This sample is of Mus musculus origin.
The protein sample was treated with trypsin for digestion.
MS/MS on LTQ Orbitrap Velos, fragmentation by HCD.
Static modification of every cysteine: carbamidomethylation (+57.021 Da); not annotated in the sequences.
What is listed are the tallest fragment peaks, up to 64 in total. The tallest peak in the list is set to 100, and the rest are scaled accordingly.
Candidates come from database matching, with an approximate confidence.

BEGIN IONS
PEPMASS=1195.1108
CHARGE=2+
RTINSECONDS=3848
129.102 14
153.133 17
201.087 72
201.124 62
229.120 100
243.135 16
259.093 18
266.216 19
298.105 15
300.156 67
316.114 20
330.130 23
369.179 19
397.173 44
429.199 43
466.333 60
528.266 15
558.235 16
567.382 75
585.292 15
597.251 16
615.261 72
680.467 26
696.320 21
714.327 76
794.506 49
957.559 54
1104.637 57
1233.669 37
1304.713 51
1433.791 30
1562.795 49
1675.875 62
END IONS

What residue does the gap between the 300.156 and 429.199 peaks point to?
With a residue mass of 129.043, glutamate (E) matches the gap of 129.043.

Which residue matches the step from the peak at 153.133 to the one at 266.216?
The spacing of 113.083 matches leucine or isoleucine (L/I), whose residue mass is 113.084.

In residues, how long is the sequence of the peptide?
Residue count: 21.

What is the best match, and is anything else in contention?
1. DLAEEGVLEEAEFYNITSLIK(+6) | 99%

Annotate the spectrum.
y1 (153.133) | y2 (266.216) | y4 (466.333) | y5 (567.382) | y6 (680.467) | y7 (794.506) | y8 (957.559) | y9 (1104.637) | y10 (1233.669) | y11 (1304.713) | y13 (1562.795) | y14 (1675.875) | b2 (229.120) | b3 (300.156) | b4 (429.199) | b5 (558.235) | b6 (615.261) | b7 (714.327) | b6-H2O (597.251) | b7-H2O (696.320) | a2 (201.124) | internal AE (201.087) | internal LE (243.135) | internal EE (259.093) | internal EEG-H2O (298.105) | internal EEG (316.114) | internal AEE (330.130)